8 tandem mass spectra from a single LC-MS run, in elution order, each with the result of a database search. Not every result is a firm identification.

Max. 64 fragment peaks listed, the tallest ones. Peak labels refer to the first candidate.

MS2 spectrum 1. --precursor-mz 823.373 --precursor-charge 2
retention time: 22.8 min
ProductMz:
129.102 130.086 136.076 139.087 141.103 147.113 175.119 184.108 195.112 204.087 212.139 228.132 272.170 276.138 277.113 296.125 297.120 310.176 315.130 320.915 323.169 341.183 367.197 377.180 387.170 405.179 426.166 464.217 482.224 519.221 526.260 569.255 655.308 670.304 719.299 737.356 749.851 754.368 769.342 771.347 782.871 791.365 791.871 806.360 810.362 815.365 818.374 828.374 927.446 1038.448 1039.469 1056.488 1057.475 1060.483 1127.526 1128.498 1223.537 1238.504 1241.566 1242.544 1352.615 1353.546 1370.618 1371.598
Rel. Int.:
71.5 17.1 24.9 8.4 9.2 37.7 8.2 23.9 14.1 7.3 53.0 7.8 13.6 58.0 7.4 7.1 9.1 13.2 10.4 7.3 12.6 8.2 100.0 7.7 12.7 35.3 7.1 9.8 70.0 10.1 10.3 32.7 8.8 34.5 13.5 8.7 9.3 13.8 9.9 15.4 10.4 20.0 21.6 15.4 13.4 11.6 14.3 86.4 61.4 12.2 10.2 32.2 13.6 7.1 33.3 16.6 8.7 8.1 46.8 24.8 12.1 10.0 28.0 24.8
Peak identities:
mz,ion
147.113,y1
310.176,y2
367.197,y3
482.224,y4
569.255,y5
670.304,y6
771.347,y7
828.374,y8
927.446,y9
464.217,y9++
1056.488,y10
1127.526,y11
1241.566,y12
1370.618,y13
749.851,y14++
276.138,b2
405.179,b3
519.221,b4
719.299,b6
818.374,b7
129.102,y1-H2O
130.086,y1-NH3
810.362,y8-H2O
1039.469,y10-NH3
1223.537,y12-H2O
1352.615,y13-H2O
212.139,b2-CH4SO
341.183,b3-CH4SO
387.170,b3-H2O
526.260,b5-CH4SO
655.308,b6-CH4SO
754.368,b7-CH4SO
377.180,a3
297.120,internal ENA-H2O
315.130,internal ENA
136.076,imm Y
Peptide call: M(ox)KENAEVGTTSN(deam)GYK (prob. 0.99)

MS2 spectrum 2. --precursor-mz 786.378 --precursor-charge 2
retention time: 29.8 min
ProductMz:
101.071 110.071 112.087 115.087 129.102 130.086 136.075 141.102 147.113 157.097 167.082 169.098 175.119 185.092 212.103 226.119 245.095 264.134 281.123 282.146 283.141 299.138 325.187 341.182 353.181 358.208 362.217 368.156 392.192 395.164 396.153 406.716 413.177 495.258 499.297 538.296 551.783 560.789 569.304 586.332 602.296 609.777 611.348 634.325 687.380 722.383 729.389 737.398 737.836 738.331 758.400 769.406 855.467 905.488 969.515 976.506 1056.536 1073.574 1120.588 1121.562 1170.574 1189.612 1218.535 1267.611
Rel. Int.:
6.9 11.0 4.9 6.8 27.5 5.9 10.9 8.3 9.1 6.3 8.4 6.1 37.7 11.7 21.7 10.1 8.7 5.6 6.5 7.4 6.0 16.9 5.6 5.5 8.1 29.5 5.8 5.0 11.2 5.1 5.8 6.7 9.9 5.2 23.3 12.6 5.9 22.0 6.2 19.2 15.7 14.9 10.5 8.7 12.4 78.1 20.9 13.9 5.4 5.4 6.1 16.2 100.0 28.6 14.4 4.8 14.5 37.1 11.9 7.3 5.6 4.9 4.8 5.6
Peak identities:
mz,ion
175.119,y1
499.297,y5
586.332,y6
687.380,y7
855.467,y9
969.515,y10
1056.536,y11
1170.574,y12
634.325,y13++
569.304,y6-NH3
212.103,internal PGG
283.141,internal NPA
325.187,internal PGGI
413.177,internal PNSN
112.087,imm R-NH3
Peptide call: ESSPNSNPATSPGGIR picked at isotope +1 (prob. 0.99)

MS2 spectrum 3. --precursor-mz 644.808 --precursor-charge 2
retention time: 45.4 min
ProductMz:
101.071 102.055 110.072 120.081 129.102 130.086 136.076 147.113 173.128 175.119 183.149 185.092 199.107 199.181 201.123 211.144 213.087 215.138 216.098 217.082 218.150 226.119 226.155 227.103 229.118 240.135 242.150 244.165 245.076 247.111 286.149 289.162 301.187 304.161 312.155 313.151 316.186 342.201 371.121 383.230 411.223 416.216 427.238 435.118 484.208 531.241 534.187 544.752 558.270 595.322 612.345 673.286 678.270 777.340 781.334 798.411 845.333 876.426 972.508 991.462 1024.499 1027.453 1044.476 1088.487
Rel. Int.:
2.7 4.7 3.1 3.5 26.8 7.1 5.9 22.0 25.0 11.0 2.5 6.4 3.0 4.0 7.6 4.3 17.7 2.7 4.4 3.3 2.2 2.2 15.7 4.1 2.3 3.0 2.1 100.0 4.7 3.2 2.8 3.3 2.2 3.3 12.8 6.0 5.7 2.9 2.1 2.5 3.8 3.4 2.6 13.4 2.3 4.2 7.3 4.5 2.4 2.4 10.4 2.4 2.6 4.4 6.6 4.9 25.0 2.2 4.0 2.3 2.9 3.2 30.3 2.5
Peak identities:
mz,ion
147.113,y1
244.165,y2
416.216,y4
531.241,y5
678.270,y6
777.340,y7
876.426,y8
1088.487,y10
544.752,y10++
201.123,b2
129.102,y1-H2O
130.086,y1-NH3
226.155,y2-H2O
1024.499,y10-CH4SO
1027.453,b10-H2O
173.128,a2
312.155,internal PDV
411.223,internal PDVV
435.118,internal M(ox)N(deam)GD
673.286,internal PDVVM(ox)N(deam)
Peptide call: SLPDVVM(ox)N(deam)GDPK (prob. 0.98)

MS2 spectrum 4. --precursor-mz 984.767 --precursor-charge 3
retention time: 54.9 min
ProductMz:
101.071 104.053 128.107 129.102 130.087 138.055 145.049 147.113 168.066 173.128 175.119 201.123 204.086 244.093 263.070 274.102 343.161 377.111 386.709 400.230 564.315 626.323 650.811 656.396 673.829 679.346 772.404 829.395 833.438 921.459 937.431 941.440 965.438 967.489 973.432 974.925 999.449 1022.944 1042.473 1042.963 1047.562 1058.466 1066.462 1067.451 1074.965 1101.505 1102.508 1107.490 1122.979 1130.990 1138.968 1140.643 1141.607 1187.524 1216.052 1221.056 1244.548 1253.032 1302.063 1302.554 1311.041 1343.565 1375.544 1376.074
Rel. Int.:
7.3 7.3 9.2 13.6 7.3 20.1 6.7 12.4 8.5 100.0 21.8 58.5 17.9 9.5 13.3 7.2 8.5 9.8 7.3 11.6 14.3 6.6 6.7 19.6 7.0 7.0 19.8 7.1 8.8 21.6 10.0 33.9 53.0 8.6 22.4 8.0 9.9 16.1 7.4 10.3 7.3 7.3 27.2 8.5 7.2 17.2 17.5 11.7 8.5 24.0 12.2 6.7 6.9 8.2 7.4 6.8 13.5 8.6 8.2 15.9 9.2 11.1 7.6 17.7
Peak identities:
mz,ion
175.119,y1
400.230,y3
772.404,y6
386.709,y6++
650.811,y11++
965.438,y17++
1022.944,y18++
1066.462,y19++
1130.990,y20++
1187.524,y21++
1216.052,y22++
1244.548,y23++
1302.063,y24++
201.123,b2
999.449,y8-NH3
173.128,a2
244.093,internal EN
263.070,internal M(ox)D
343.161,internal DGGL
377.111,internal M(ox)DGG
101.071,imm Q
104.053,imm M
1302.554,y24++ isotope
Peptide call: TVM(ox)DGGLESDGPNMTENGLEDESRPQR picked at isotope +2 (prob. 0.99)

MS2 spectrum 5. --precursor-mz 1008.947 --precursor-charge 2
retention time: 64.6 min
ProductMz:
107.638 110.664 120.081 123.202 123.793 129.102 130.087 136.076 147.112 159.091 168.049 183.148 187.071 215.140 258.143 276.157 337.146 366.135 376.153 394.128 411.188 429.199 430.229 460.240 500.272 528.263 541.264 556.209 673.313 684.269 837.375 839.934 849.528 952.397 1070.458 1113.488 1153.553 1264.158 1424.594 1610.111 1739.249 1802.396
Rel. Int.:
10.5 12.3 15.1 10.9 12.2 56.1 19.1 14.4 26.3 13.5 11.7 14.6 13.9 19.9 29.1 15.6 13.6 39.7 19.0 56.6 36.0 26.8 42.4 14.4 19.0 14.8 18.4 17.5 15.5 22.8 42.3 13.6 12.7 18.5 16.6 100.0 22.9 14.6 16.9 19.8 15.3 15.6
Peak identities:
mz,ion
147.112,y1
276.157,y2
430.229,y4
673.313,y6
1113.488,y10
429.199,b4
528.263,b5
129.102,y1-H2O
130.087,y1-NH3
258.143,y2-H2O
541.264,y5-NH3
411.188,b4-H2O
215.140,a2
500.272,a5
376.153,internal LM(ox)D
556.209,internal PPMDD
684.269,internal PPMDDQ
Peptide call: ELADVLM(ox)DPPMDDQPGEK picked at isotope +1 (prob. 0.90)

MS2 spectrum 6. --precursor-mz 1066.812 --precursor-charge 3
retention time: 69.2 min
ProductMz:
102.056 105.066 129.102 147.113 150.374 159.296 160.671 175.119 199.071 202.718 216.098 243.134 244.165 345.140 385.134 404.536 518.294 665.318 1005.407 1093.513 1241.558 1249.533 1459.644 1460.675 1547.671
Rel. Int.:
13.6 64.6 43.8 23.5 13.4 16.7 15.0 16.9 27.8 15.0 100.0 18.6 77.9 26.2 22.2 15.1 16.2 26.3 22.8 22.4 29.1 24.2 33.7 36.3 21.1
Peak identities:
mz,ion
147.113,y1
244.165,y2
665.318,y5
1547.671,y13
1241.558,y21++
216.098,b2
345.140,b3
129.102,y1-H2O
199.071,b2-NH3
385.134,b4-NH3
243.134,internal LE
102.056,imm E
Peptide call: SQEGESVTEDISFLESPNPEN(deam)KDYEEPK (prob. 0.55) / SQEGESVTEDISFLESPN(deam)PENKDYEEPK (prob. 0.30)
The fragments leave the site open.

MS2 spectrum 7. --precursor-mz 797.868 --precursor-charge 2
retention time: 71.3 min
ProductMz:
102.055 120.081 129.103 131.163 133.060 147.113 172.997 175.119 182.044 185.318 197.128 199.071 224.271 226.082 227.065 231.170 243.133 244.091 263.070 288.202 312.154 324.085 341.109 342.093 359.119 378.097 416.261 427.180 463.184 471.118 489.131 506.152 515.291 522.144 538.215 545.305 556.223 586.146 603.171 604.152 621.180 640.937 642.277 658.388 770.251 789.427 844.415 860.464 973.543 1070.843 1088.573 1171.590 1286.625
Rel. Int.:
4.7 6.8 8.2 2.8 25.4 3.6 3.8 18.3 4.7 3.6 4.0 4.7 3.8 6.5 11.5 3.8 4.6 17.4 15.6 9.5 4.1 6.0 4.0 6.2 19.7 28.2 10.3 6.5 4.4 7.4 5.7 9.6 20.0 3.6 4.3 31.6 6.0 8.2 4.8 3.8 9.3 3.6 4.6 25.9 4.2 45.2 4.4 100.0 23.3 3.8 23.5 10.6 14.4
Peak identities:
mz,ion
175.119,y1
288.202,y2
416.261,y3
545.305,y4
658.388,y5
789.427,y6
860.464,y7
973.543,y8
1088.573,y9
244.091,b2
359.119,b3
506.152,b4
621.180,b5
226.082,b2-H2O
227.065,b2-NH3
341.109,b3-H2O
342.093,b3-NH3
489.131,b4-NH3
603.171,b5-H2O
604.152,b5-NH3
243.133,internal IE
263.070,internal DM(ox)
378.097,internal DM(ox)D
102.055,imm E
Peptide call: DQDM(ox)DIAMIEQLR picked at isotope +1 (prob. 0.99)

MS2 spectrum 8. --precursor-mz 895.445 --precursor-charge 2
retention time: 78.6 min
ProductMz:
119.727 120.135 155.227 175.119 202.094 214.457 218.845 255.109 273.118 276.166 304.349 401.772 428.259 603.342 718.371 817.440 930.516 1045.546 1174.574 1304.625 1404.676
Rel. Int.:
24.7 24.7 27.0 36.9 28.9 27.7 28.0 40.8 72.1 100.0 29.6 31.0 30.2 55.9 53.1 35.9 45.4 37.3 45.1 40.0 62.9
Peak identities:
mz,ion
175.119,y1
276.166,y2
603.342,y5
718.371,y6
817.440,y7
930.516,y8
1045.546,y9
1174.574,y10
1404.676,y12
273.118,b3
255.109,b3-H2O
Peptide call: GTNLTEEDLVDIVDTR (prob. 0.99)

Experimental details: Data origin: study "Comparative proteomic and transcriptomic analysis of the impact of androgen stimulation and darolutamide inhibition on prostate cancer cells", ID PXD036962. The sample originates from Homo sapiens. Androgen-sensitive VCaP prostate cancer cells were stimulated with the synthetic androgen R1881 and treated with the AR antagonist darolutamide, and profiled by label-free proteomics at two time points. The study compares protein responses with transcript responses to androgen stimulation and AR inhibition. Sample conditions: strain: VCaP; material: prostate cancer cell line. Digested with trypsin. MS2 spectra: HCD, acquired on Q Exactive Plus.